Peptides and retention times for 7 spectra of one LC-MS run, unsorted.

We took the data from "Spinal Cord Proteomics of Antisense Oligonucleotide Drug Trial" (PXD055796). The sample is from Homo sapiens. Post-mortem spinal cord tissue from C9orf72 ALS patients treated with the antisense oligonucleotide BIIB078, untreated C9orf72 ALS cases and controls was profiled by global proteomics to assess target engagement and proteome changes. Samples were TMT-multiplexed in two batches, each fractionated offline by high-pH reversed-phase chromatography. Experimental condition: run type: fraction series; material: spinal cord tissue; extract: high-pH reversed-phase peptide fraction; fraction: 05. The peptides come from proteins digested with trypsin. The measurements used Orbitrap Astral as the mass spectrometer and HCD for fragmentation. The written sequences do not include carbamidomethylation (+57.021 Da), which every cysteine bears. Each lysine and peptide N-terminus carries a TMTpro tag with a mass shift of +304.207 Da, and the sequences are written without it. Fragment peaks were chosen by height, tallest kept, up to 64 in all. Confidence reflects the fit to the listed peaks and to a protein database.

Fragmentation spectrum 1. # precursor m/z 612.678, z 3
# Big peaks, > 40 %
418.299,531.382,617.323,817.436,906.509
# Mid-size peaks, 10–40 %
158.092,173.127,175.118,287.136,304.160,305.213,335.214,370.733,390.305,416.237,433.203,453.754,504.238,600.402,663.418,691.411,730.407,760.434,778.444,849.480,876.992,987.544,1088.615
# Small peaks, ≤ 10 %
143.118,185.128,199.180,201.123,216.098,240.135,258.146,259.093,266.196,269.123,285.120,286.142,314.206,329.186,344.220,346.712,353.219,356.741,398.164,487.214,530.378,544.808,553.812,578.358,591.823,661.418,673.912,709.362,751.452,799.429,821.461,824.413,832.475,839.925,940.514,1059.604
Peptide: IICSAGLSLLAEER - very strong, 99%
Peak assignments:
175.118  y1
304.160  y2
433.203  y3
504.238  y4
617.323  y5
730.407  y6
817.436  y7
987.544  y9
418.299  b1
531.382  b2
691.411  b3
778.444  b4
849.480  b5
906.509  b6
158.092  y1-NH3
287.136  y2-NH3
487.214  y4-NH3
799.429  y7-H2O
760.434  b4-H2O
1088.615  b8-H2O
390.305  a1
663.418  a3
173.127  internal LS-CO
185.128  internal LA
201.123  internal LS
216.098  internal SAG
240.135  internal GLS-H2O
258.146  internal GLS
259.093  internal EE
314.206  internal LSL
305.213  whole tag
tR = 12.3 min

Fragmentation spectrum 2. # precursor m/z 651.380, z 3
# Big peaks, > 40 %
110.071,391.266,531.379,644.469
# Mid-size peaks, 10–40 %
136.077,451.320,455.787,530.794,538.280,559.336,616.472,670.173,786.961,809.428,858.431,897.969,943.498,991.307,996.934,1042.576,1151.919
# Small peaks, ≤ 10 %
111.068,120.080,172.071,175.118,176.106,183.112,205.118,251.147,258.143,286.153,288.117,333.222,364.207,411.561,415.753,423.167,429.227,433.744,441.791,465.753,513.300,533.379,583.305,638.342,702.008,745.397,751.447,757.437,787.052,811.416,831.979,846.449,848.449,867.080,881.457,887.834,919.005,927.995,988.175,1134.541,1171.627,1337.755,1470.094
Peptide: LLLHEVPTGEVWVR - very strong, 99%
Peak assignments:
175.118  y1
559.336  y4
745.397  y6
846.449  y7
943.498  y8
1042.576  y9
1171.627  y10
531.379  b2
644.469  b3
391.266  b4 2+
455.787  b5 2+
616.472  a3
286.153  internal VW
288.117  internal TGE
110.071  immonium H
tR = 10.4 min

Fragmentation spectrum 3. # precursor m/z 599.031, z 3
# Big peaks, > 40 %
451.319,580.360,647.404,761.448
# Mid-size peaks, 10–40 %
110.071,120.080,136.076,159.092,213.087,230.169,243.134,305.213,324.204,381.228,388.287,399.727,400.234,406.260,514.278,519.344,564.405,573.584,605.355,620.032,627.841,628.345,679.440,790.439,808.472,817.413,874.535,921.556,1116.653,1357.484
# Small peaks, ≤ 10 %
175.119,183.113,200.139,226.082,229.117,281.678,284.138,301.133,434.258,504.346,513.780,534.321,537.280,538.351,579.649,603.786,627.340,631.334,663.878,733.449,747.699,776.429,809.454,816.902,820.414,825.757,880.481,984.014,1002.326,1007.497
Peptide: TLQNILEVEK - very strong, 99%
Peak assignments:
451.319  y1
580.360  y2
679.440  y3
808.472  y4
921.556  y5
406.260  b1
519.344  b2
647.404  b3
761.448  b4
874.535  b5
1116.653  b7
281.678  y2-H2O 2+
733.449  a4
229.117  internal EV
243.134  internal LE
305.213  whole tag
tR = 10.6 min

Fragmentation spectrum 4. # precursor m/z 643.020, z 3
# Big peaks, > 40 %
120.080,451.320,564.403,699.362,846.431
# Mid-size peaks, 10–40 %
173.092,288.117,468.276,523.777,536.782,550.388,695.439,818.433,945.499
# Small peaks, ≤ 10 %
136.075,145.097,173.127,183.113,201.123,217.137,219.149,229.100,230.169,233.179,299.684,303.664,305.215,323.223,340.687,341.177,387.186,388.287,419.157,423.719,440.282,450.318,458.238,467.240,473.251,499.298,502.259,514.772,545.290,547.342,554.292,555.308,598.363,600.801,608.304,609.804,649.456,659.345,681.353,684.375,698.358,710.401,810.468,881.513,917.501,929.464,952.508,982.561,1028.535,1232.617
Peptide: YSSGFVTADMIK - very strong, 99%
Peak assignments:
451.320  y1
564.403  y2
695.439  y3
810.468  y4
881.513  y5
982.561  y6
468.276  b1
555.308  b2
699.362  b4
846.431  b5
945.499  b6
1232.617  b9
681.353  b4-H2O
1028.535  b7-H2O
440.282  a1
818.433  a5
917.501  a6
145.097  internal TA-CO
173.092  internal TA
173.127  internal VT-CO
183.113  internal VT-H2O
201.123  internal VT
288.117  internal TAD
387.186  internal VTAD
419.157  internal TADM
120.080  immonium F
136.075  immonium Y
305.215  whole tag
tR = 9.7 min

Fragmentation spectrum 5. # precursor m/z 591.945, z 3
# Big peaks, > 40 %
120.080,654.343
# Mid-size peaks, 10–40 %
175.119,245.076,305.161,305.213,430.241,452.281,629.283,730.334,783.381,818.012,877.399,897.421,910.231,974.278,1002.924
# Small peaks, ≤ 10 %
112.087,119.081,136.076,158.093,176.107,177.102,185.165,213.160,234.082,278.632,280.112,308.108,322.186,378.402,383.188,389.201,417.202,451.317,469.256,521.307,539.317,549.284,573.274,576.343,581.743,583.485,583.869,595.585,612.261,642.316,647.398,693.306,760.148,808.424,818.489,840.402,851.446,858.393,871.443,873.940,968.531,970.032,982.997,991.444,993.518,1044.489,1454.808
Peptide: FSDEGGFTCFFR - very strong, 99%
Peak assignments:
175.119  y1
322.186  y2
469.256  y3
629.283  y4
730.334  y5
877.399  y6
991.444  y8
452.281  b1
539.317  b2
654.343  b3
783.381  b4
840.402  b5
897.421  b6
1044.489  b7
158.093  y1-NH3
305.161  y2-NH3
612.261  y4-NH3
521.307  b2-H2O
245.076  internal DE
280.112  internal CF-CO
308.108  internal CF
112.087  immonium R-NH3
120.080  immonium F
305.213  whole tag
tR = 11.9 min

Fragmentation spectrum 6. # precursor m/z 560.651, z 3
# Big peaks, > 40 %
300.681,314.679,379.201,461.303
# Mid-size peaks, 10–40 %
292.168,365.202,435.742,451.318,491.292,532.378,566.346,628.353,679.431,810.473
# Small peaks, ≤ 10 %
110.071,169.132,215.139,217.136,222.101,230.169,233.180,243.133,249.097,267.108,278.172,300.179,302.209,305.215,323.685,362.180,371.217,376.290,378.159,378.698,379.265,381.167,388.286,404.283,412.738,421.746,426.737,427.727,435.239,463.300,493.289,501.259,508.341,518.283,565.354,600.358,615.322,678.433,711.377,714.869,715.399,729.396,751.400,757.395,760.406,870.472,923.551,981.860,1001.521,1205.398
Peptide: WHELMLDK - very strong, 99%
Peak assignments:
451.318  y1
566.346  y2
679.431  y3
810.473  y4
923.551  y5
491.292  b1
628.353  b2
314.679  b2 2+
757.395  b3
379.201  b3 2+
870.472  b4
435.742  b4 2+
1001.521  b5
501.259  b5 2+
615.322  b7 2+
518.283  y6-NH3 2+
426.737  b4-H2O 2+
463.300  a1
600.358  a2
729.396  a3
215.139  internal EL-CO
243.133  internal EL
249.097  internal HE-H2O
267.108  internal HE
110.071  immonium H
305.215  whole tag
tR = 7.5 min

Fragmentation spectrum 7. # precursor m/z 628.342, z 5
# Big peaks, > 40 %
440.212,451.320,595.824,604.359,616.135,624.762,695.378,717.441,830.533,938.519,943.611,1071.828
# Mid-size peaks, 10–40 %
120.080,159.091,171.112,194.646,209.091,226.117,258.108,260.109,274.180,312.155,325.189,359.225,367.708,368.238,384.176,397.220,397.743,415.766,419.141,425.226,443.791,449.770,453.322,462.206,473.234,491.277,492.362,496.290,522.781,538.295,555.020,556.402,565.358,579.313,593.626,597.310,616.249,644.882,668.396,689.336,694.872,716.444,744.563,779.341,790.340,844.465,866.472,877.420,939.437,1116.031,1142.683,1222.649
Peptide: GEILLLECFAEGLPTPQVDWNK - very strong, 99%
Peak assignments:
451.320  y1
565.358  y2
866.472  y4
595.824  y7 2+
694.872  y9 2+
844.465  y12 2+
491.277  b2
604.359  b3
717.441  b4
830.533  b5
943.611  b6
367.708  y3-NH3 2+
425.226  y4-NH3 2+
538.295  y6-H2O 2+
258.108  internal AEG
440.212  internal PQVD
120.080  immonium F
159.091  immonium W
tR = 16.7 min